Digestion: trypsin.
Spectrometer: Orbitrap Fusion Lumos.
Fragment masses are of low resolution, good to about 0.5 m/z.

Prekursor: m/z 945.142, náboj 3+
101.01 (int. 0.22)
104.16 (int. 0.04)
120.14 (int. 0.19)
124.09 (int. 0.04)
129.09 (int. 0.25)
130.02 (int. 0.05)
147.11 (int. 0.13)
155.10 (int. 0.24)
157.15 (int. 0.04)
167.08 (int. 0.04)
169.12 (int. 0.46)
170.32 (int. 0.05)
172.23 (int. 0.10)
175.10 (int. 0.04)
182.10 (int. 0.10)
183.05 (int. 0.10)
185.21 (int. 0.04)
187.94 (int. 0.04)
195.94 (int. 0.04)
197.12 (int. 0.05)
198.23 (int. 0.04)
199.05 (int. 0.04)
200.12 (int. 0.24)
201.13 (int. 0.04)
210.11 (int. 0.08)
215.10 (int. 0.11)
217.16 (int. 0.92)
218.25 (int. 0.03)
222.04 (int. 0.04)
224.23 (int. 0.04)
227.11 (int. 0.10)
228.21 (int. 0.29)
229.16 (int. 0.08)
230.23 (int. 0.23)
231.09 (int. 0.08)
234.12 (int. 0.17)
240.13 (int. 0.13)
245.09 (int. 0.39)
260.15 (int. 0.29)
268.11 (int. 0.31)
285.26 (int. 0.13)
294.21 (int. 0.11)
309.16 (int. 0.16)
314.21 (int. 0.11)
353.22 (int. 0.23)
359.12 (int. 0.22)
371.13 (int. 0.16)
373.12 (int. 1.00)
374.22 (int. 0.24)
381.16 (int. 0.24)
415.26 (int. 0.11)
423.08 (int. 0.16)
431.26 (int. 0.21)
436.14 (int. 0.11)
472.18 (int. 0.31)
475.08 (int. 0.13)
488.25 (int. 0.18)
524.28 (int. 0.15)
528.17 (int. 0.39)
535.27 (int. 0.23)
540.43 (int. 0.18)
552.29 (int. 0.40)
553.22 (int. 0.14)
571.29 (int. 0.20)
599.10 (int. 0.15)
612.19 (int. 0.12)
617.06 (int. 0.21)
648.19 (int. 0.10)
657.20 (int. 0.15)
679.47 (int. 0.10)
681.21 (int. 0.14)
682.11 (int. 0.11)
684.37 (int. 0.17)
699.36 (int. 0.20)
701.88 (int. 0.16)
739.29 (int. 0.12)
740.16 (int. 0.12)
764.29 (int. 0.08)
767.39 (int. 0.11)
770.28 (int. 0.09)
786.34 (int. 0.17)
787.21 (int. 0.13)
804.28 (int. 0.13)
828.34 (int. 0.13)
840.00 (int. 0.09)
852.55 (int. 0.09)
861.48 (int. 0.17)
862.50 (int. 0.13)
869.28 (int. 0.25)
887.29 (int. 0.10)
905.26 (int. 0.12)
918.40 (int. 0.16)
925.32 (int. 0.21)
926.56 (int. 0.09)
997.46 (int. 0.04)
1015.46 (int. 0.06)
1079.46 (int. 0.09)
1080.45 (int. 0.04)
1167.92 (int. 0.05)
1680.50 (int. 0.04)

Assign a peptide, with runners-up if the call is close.
IMQVVDEKLPGLLGNFPGPFEEEM[+15.9949]K
Confidence in the match: 99%

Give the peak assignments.
M immonium (104.16), F immonium (120.14), y1-H2O (129.09), y1 (147.11), a2 (217.16), b2-H2O (227.11), b2 (245.09), y2 (294.21), b3 (373.12), b3 M+1 (374.22), y3 (423.08), b4 (472.18), y9 2+ (540.43), y4 (552.29), b5 (571.29), y5 (681.21), y12 2+ (699.36), y6 (828.34), y7 (925.32), y9 (1079.46), y9 M+1 (1080.45)